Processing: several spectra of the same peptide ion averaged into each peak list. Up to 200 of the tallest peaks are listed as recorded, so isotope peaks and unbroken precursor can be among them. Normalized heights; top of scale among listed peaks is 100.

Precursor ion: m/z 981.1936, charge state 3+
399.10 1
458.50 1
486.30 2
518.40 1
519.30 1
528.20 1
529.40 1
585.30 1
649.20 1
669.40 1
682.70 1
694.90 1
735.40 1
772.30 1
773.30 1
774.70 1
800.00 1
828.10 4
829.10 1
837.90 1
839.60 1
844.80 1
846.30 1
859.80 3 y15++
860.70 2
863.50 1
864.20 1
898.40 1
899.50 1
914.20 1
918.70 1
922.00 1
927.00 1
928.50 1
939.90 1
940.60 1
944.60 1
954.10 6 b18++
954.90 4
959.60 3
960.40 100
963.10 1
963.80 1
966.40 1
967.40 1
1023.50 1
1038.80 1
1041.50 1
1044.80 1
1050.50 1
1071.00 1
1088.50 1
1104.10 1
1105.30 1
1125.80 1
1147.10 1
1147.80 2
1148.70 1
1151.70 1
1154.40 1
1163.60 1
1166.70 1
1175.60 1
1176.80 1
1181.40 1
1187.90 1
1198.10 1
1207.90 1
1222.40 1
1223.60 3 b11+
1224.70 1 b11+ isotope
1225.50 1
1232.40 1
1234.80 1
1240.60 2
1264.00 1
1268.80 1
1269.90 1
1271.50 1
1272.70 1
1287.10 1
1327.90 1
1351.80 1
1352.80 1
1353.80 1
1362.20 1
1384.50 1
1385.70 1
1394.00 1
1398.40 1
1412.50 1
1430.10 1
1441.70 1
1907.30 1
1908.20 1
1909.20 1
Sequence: RIEELTGVPIDIISTGPDRTETM[Oxidation]ILR
How sure: toss-up

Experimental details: The sample originates from Escherichia coli. These are CID spectra. Expect fragment mass errors of up to 0.5 m/z.